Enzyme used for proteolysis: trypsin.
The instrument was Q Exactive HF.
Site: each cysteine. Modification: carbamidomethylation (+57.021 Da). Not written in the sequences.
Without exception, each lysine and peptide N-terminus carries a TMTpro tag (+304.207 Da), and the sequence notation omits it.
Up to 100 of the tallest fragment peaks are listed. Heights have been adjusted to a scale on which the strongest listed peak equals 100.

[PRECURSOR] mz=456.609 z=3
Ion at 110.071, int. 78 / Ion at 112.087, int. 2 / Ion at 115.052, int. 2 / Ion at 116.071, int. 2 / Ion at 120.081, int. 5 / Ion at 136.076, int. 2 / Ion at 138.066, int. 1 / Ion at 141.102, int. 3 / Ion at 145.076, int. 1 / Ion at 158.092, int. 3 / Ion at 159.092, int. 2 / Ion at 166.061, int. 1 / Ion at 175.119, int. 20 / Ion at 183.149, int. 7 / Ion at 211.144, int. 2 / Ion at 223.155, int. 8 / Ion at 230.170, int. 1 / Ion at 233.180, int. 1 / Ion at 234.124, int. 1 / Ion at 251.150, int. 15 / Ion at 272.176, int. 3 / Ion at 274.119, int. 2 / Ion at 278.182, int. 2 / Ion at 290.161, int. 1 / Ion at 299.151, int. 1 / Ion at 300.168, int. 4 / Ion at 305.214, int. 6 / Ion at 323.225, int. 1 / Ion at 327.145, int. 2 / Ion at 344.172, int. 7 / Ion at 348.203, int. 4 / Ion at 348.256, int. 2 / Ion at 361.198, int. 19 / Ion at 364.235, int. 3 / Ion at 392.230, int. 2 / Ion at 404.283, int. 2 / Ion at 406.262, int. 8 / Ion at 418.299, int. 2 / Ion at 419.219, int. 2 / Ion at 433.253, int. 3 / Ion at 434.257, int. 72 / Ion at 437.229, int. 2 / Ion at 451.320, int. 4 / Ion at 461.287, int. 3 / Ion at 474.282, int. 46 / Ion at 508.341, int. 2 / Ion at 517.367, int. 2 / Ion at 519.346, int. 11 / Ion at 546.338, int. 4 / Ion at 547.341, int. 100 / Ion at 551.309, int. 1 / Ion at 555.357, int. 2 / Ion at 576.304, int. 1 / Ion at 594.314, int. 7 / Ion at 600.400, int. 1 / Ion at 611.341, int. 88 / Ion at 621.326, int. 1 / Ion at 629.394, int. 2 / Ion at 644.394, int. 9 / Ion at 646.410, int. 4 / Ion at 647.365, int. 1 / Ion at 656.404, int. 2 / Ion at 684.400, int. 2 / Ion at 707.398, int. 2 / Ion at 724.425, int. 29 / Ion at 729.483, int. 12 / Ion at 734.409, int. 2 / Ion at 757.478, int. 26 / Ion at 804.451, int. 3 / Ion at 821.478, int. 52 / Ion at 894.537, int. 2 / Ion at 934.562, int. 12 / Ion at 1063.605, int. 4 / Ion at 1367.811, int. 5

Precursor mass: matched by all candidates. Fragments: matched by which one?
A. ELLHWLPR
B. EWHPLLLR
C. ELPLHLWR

Chosen: C (ELPLHLWR).

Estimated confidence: firm
Ions assigned: imm. H at 110.071, imm. R-NH3 at 112.087, y1-NH3 at 158.092, imm. W at 159.092, y1 at 175.119, int LP-CO at 183.149, int LP at 211.144, int LH-CO at 223.155, int LH at 251.150, int LW-CO at 272.176, int LW at 300.168, cleaved tag at 305.214, y2-NH3 at 344.172, int PLH at 348.203, y2 at 361.198, int LHL at 364.235, a1 at 406.262, b1 at 434.257, int HLW at 437.229, int LPLH at 461.287, y3 at 474.282, a2 at 519.346, b2 at 547.341, y4-NH3 at 594.314, y4 at 611.341, b3 at 644.394, int PLHLW at 647.365, y5-NH3 at 707.398, y5 at 724.425, a4 at 729.483, b4 at 757.478, y6-NH3 at 804.451, y6 at 821.478, b5 at 894.537, y7 at 934.562, precursor at 1367.811